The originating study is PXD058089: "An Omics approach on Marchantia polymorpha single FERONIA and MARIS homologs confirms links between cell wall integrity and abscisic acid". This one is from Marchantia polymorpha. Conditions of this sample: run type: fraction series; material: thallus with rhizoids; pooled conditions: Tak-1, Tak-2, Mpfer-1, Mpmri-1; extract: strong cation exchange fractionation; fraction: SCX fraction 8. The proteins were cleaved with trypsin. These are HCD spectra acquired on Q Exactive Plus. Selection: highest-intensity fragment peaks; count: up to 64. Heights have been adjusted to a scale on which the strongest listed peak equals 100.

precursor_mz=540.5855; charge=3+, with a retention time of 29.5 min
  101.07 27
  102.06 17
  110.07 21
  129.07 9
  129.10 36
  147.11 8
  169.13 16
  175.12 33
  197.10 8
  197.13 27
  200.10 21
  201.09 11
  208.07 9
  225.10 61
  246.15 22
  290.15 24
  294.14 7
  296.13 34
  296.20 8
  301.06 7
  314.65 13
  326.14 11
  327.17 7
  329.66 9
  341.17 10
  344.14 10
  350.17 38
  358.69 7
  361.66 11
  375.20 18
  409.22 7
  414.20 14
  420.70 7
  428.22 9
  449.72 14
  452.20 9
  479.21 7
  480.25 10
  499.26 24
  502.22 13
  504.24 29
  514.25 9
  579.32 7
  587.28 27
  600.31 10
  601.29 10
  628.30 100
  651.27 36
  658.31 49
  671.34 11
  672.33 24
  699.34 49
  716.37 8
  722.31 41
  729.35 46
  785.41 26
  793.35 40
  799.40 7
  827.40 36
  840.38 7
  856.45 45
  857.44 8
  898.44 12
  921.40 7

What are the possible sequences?
ARAEAEAQAAM[Oxidation]EEAR - almost certain, 99%

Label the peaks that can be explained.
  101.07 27 [Imm-Q]
  102.06 17 [Imm-E]
  110.07 21 [none]
  129.07 9 [none]
  129.10 36 [none]
  147.11 8 [none]
  169.13 16 [none]
  175.12 33 [y1]
  197.10 8 [none]
  197.13 27 [none]
  200.10 21 [int AQ]
  201.09 11 [int AE]
  208.07 9 [none]
  225.10 61 [none]
  246.15 22 [y2]
  290.15 24 [none]
  294.14 7 [y5-64^2]
  296.13 34 [none]
  296.20 8 [none]
  301.06 7 [none]
  314.65 13 [b6^2]
  326.14 11 [y5^2]
  327.17 7 [none]
  329.66 9 [y6-64^2]
  341.17 10 [b7-18^2]
  344.14 10 [none]
  350.17 38 [b7^2]
  358.69 7 [none]
  361.66 11 [y6^2]
  375.20 18 [y3]
  409.22 7 [none]
  414.20 14 [b8^2]
  420.70 7 [none]
  428.22 9 [b4]
  449.72 14 [b9^2]
  452.20 9 [y8-18^2]
  479.21 7 [none]
  480.25 10 [none]
  499.26 24 [b5]
  502.22 13 [none]
  504.24 29 [y4]
  514.25 9 [none]
  579.32 7 [none]
  587.28 27 [y5-64]
  600.31 10 [a6]
  601.29 10 [none]
  628.30 100 [b6]
  651.27 36 [y5]
  658.31 49 [y6-64]
  671.34 11 [a7]
  672.33 24 [none]
  699.34 49 [b7]
  716.37 8 [none]
  722.31 41 [y6]
  729.35 46 [y7-64]
  785.41 26 [none]
  793.35 40 [y7]
  799.40 7 [a8]
  827.40 36 [b8]
  840.38 7 [none]
  856.45 45 [none]
  857.44 8 [none]
  898.44 12 [b9]
  921.40 7 [y8]

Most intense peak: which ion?
For m/z 628.30, the assignment is b6: the first 6 residues (ARAEAE), charge 1+.

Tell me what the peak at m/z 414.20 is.
m/z 414.20 is identified as b8^2, representing the first 8 residues (ARAEAEAQ), charge 2+.

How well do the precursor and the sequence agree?
Theory gives m/z 540.5863; the error is then -1.4 ppm.